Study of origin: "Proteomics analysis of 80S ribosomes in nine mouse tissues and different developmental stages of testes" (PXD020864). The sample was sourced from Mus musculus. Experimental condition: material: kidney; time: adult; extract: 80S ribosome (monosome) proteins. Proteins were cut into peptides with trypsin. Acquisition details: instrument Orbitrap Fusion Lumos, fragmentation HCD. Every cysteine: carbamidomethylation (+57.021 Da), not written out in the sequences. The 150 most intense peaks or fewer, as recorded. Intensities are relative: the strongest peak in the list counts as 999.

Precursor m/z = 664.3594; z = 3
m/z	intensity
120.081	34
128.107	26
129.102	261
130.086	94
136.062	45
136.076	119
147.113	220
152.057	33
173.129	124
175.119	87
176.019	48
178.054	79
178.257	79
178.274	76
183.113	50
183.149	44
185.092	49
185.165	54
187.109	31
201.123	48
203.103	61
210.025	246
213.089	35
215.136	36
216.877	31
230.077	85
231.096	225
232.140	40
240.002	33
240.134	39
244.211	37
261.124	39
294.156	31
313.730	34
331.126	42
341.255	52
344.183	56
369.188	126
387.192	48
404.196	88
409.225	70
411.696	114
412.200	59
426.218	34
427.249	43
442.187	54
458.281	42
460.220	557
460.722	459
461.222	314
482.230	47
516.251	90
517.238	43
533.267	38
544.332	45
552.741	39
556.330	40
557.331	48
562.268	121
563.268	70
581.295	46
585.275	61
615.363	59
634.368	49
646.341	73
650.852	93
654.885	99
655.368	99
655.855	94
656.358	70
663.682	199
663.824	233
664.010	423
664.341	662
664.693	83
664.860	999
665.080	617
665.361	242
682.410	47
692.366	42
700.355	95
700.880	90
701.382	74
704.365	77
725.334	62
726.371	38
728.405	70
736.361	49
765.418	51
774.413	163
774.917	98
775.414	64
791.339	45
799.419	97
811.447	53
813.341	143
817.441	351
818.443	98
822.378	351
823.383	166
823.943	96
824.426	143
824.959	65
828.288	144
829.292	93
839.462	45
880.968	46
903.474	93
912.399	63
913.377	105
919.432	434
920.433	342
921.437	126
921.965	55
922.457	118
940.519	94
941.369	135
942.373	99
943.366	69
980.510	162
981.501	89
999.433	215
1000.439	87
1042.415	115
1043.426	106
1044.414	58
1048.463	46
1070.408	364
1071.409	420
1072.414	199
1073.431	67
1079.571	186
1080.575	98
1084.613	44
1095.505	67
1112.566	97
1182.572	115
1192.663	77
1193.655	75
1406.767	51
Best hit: VTEGVVDVIVYPSAADKTK
Probability: 99%
Competing matches: -
Mods: none; Error: -3.0 ppm; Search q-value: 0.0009; Protein: APOBEC1 complementation factor (A1cf, Q5YD48); Taxon: Mus musculus
Assignments:
147.11  y1 +K
817.44  y8
409.23  y8^2+
980.51  y9 +Y
1079.57  y10 +V
1192.66  y11 +I
1406.77  y13 +DV
201.12  b2 +VT
387.19  b4 +EG
700.36  b7 +VVD
799.42  b8 +V
129.10  y1-H2O
130.09  y1-NH3
183.11  b2-H2O
173.13  a2
136.08  imm Y
818.44  y8 isotope
1080.58  y10 isotope